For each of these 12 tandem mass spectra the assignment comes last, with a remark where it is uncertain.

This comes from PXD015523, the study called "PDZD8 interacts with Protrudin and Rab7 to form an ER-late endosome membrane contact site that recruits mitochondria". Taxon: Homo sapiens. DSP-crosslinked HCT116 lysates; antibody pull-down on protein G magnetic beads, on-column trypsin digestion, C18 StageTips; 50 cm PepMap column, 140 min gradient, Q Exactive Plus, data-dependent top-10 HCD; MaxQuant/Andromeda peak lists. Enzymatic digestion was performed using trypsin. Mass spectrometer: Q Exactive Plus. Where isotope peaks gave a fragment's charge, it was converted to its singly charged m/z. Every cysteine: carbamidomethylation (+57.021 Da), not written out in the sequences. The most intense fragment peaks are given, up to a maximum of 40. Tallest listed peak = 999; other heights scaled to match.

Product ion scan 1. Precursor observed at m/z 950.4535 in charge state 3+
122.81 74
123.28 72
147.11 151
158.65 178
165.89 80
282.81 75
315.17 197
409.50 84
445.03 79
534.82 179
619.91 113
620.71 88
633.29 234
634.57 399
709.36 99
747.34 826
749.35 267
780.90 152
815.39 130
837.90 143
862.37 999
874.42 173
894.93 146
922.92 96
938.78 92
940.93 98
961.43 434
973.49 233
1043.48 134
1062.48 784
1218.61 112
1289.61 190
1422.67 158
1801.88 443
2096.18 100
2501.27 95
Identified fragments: {"862.37": "y8", "747.34": "y7", "1062.48": "y10", "961.43": "y9", "633.29": "b7", "973.49": "b10", "315.17": "internal QVS", "1289.61": "y12", "874.42": "b9", "147.11": "y1", "837.90": "b17(2+)", "1043.48": "b11-NH3"}
Candidate: SGKGDSTLQVSSGLNENLTVN[Deamidated]GGGWNEK - 0.90
Formula: C118H189N35O47
Calculated monoisotopic mass: 2848.3475 Da
Bond coverage: 10 of 27
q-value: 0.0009
Protein: Protein LYRIC (MTDH, Q86UE4)
Position in protein: 262-289
Protein's organism: Homo sapiens

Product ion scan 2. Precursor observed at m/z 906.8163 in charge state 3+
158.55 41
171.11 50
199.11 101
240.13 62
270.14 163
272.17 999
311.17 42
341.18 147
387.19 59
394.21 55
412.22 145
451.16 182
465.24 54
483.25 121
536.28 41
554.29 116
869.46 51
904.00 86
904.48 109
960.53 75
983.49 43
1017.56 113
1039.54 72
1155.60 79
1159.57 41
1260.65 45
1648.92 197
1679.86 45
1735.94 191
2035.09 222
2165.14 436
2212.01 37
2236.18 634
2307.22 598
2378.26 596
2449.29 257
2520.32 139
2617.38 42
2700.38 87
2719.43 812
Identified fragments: {"272.17": "y2", "2236.18": "y22", "2307.22": "y23", "2378.26": "y24", "2165.14": "y21", "2449.29": "y25", "1648.92": "y16", "1735.94": "y17", "270.14": "b3", "341.18": "b4", "412.22": "b5", "2520.32": "y26", "483.25": "b6", "554.29": "b7", "1017.56": "b22(2+)", "199.11": "b2", "904.00": "y18(2+)", "960.53": "y19(2+)", "1039.54": "y10", "240.13": "internal PAA", "387.19": "y3", "394.21": "b5-H2O", "465.24": "b6-H2O", "171.11": "a2", "1260.65": "y26(2+)", "1679.86": "b18", "983.49": "b11", "2617.38": "y27", "311.17": "internal PAAA", "536.28": "b7-H2O"}
Candidate: TPAAAAAMNLASPR[Methyl]TAVAPSAVNLADPR - 0.80; another sequence or form - 0.20

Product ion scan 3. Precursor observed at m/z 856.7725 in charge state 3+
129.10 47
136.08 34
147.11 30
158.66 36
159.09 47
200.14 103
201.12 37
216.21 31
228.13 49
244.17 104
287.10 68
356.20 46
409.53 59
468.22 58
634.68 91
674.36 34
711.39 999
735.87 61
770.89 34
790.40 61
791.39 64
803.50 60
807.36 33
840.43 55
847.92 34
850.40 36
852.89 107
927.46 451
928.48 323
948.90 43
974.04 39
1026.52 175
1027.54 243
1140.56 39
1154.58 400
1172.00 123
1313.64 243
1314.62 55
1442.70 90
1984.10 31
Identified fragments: {"711.39": "y6", "927.46": "y8", "1154.58": "y11", "928.48": "b8", "1313.64": "b12", "1027.54": "b9", "1026.52": "y9", "244.17": "y2", "200.14": "internal QV-CO", "287.10": "internal NGD", "840.43": "y7", "228.13": "internal QV", "129.10": "y1-H2O", "159.09": "Imm-W", "356.20": "y6(2+)", "201.12": "b2", "770.89": "b15(2+)", "147.11": "y1"}
Candidate: VTGWKEQVVNGDVGAVSEPPCLPK as its M+2 isotope - 0.90
Formula: C113H180N30O36S
Calculated monoisotopic mass: 2565.2897 Da
Bond coverage: 11 of 23
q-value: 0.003
Protein: Acyl-CoA-binding domain-containing protein 4 (ACBD4, Q8NC06)
Position in protein: 137-160
Protein's organism: Homo sapiens

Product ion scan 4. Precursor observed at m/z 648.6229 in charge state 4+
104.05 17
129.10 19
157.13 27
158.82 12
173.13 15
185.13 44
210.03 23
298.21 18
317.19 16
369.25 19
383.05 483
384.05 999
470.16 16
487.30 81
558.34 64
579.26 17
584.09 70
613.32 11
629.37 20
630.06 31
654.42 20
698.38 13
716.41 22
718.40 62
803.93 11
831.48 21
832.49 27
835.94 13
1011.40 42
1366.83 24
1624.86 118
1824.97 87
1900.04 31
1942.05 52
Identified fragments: {"1624.86": "y17", "1824.97": "y19", "487.30": "y5", "558.34": "y6", "185.13": "b2", "157.13": "a2", "716.41": "y8", "654.42": "b7", "629.37": "y7", "369.25": "b4", "298.21": "b3", "104.05": "Imm-M", "317.19": "y3", "698.38": "y14(2+)", "803.93": "y17-H2O(2+)", "613.32": "y13(2+)"}
Candidate: IALALTAISLGTAR[Methyl]PPPSMSAAGLAAR - 0.90
Formula: C114H199N33O33S
Calculated monoisotopic mass: 2590.4629 Da
Bond coverage: 13 of 26
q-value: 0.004
Protein: Serine/arginine repetitive matrix protein 2 (SRRM2, Q9UQ35)
Position in protein: 2181-2207
Protein's organism: Homo sapiens

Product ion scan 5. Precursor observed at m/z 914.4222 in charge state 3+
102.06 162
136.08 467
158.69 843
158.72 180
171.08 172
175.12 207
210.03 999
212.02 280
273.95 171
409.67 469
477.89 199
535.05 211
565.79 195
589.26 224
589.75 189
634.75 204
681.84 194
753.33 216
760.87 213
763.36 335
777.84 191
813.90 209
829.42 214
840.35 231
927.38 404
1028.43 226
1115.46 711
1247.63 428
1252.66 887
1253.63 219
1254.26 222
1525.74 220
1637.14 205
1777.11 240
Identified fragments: {"1115.46": "y11", "136.08": "Imm-Y", "1247.63": "b13", "927.38": "y9", "763.36": "b15(2+)", "840.35": "y8", "1028.43": "y10", "1525.74": "b15", "753.33": "y7", "829.42": "b9-H2O", "813.90": "b16(2+)", "175.12": "y1", "565.79": "b12-H2O(2+)", "681.84": "b14(2+)"}
Candidate: KVTGTEGSSSTLVDYTSTSSTGGS[Phospho]PVR - 0.75; KVTGTEGSSSTLVDYTSTSST[Phospho]GGSPVR - 0.10; another sequence or form - 0.15
Protein: E3 ubiquitin-protein ligase RBBP6 (RBBP6, Q7Z6E9)
Position in protein: 1254-1280
Protein's organism: Homo sapiens

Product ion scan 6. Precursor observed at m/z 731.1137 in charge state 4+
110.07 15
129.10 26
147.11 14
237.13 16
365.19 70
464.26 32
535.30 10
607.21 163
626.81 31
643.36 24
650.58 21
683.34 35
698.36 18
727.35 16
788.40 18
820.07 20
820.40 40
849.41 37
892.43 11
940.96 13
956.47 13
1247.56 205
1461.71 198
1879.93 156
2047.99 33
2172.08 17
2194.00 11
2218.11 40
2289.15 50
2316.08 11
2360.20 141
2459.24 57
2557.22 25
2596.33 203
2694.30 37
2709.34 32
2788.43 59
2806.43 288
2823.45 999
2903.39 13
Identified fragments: {"2596.33": "y25-H3PO4", "1879.93": "y17", "2360.20": "y23-H3PO4", "365.19": "b3", "2459.24": "y24-H3PO4", "2289.15": "y22-H3PO4", "2218.11": "y21-H3PO4", "849.41": "y7", "2694.30": "y25", "464.26": "b4", "626.81": "y11(2+)", "129.10": "y1-H2O", "2557.22": "y24", "110.07": "Imm-H", "147.11": "y1", "2316.08": "y21", "535.30": "b5"}
Candidate: LNHVAAGLVS[Phospho]PSLKSDTSSKEIEEAMK - 0.65; LNHVAAGLVSPSLKS[Phospho]DTSSKEIEEAMK - 0.05; LNHVAAGLVSPS[Phospho]LKSDTSSKEIEEAMK - 0.05; another sequence or form - 0.25

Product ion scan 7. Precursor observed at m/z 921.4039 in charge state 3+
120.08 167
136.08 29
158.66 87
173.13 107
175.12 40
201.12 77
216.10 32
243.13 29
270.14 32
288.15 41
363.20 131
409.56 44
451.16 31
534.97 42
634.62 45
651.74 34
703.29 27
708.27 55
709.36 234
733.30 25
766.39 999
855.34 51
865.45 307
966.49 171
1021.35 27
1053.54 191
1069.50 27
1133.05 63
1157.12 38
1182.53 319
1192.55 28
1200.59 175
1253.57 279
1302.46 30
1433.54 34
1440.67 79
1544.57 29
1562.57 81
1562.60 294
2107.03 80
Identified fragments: {"766.39": "y7", "865.45": "y8", "1562.60": "b14", "709.36": "y6", "1053.54": "y10", "1200.59": "y11", "966.49": "y9", "120.08": "Imm-F", "363.20": "y3", "173.13": "internal SL-CO", "201.12": "internal SL", "855.34": "b15(2+)", "288.15": "internal STV", "175.12": "y1", "651.74": "b12-H2O(2+)", "1433.54": "b13", "270.14": "internal STV-H2O", "1302.46": "b12-H2O", "136.08": "Imm-Y", "1544.57": "b14-H2O", "243.13": "internal LE", "1021.35": "b9"}
Candidate: ESGYCTGHEPDSLEFSTVGGW[Trp->Kynurenin]VSTR - 0.40; another sequence or form - 0.60

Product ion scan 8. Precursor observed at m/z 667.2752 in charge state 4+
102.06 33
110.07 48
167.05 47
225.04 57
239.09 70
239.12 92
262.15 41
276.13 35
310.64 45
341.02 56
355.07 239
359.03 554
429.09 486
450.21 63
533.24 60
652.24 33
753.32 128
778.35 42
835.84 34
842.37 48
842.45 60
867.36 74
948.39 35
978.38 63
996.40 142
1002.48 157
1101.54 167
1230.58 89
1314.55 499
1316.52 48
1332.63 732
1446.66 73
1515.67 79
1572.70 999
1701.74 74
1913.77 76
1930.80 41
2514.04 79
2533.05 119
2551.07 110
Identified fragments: {"1572.70": "y15-H3PO4", "1101.54": "y10", "1002.48": "y9", "996.40": "b9", "753.32": "b7", "239.12": "b2", "1230.58": "y11", "1515.67": "y14-H3PO4", "1913.77": "y17", "1701.74": "y16-H3PO4", "867.36": "b8", "1446.66": "y13", "450.21": "b4", "978.38": "b9-H2O", "842.45": "y8", "533.24": "b5-H2O", "110.07": "Imm-H", "310.64": "b6-H2O(2+)", "1930.80": "y18-H3PO4", "276.13": "b5(2+)", "948.39": "y17-H2O(2+)", "835.84": "y15(2+)", "102.06": "Imm-E"}
Candidate: HTPNTSDNEGS[Phospho]DTEVCGPNSPSKR - 0.95
Formula: C101H161N34O47PS
Calculated monoisotopic mass: 2665.0712 Da
Bond coverage: 11 of 23
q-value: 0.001
Protein: PDZ domain-containing protein 8 (PDZD8, Q8NEN9)
Position in protein: 970-993
Protein's organism: Homo sapiens

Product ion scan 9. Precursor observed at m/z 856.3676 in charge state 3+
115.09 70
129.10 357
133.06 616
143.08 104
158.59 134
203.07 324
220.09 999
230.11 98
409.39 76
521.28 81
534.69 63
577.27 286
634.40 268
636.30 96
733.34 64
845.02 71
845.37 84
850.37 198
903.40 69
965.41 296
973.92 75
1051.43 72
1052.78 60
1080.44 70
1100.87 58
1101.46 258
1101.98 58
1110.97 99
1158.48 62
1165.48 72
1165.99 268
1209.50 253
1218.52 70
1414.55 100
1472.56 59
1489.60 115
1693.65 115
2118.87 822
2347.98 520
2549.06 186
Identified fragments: {"220.09": "y2", "2118.87": "b20", "133.06": "y1", "2347.98": "b22", "203.07": "y2-NH3", "965.41": "y9", "1165.99": "b22-NH3(2+)", "1101.46": "b21-H2O(2+)", "1209.50": "b23-NH3(2+)", "850.37": "prec-H2O(3+)", "1489.60": "b14", "230.11": "internal TQ", "973.92": "b18(2+)", "1051.43": "b20-NH3(2+)", "1165.48": "b22-H2O(2+)", "903.40": "b8", "1158.48": "b11", "1472.56": "b14-NH3", "1101.98": "b21-NH3(2+)"}
Candidate: ESDTKNEVN[Ammonia-loss]GTSEDIKSEGDTQSN - 0.35; another sequence or form - 0.65

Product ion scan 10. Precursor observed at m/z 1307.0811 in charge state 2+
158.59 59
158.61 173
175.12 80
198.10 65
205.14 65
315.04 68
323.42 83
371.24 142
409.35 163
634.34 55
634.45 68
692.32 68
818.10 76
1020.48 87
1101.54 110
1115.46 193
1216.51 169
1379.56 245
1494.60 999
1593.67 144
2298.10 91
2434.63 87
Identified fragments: {"1494.60": "y14", "1379.56": "y13", "1115.46": "y11", "1216.51": "y12", "1593.67": "y15", "371.24": "y3", "1101.54": "b12-H2O", "1020.48": "b11", "175.12": "y1"}
Candidate: VTGTEGSSSTLVDYTSTSSTGGS[Phospho]PVR - 0.50; VTGTEGSSSTLVDYTSTSS[Phospho]TGGSPVR - 0.10; VTGTEGSSSTLVDYTSTS[Phospho]STGGSPVR - 0.10; VTGTEGSSSTLVDYTSTSST[Phospho]GGSPVR - 0.05; another sequence or form - 0.25

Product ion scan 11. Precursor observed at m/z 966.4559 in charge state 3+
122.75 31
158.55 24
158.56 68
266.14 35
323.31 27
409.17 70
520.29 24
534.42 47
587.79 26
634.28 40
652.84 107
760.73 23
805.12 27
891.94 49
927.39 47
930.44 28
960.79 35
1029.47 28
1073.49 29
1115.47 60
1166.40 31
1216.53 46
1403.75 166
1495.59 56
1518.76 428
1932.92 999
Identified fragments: {"1518.76": "b15", "1403.75": "b14", "652.84": "b13(2+)", "1115.47": "y11", "891.94": "b17(2+)", "927.39": "y9", "1216.53": "y12", "634.28": "y6-H2O", "587.79": "b12-NH3(2+)"}
Candidate: RKVTGTEGSSSTLVDYTSTSSTGGS[Phospho]PVR - 0.40; RKVTGTEGSSSTLVDYTSTSS[Phospho]TGGSPVR - 0.05; RKVTGTEGSSSTLVDYTSTS[Phospho]STGGSPVR - 0.05; RKVTGTEGSSSTLVDYTSTSST[Phospho]GGSPVR - 0.05; another sequence or form - 0.45

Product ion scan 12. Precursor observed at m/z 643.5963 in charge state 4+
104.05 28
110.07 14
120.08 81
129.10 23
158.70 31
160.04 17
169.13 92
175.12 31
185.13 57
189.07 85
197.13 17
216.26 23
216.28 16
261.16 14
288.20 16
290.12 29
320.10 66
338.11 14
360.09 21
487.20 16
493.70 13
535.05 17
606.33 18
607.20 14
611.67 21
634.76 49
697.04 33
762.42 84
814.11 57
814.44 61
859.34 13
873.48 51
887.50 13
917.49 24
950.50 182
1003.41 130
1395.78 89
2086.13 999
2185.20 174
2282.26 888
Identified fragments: {"2086.13": "y19", "2282.26": "y21", "2185.20": "y20", "169.13": "internal PV-CO", "1395.78": "y13", "189.07": "b2", "814.11": "y23(3+)", "175.12": "y1", "290.12": "b3", "104.05": "Imm-M", "611.67": "y17(3+)", "197.13": "internal PV"}
Candidate: MGTPVPRPPQDMGQIGVR[Methyl]TPLGPR - 0.25; MGTPVPR[Methyl]PPQDMGQIGVRTPLGPR - 0.05; another sequence or form - 0.70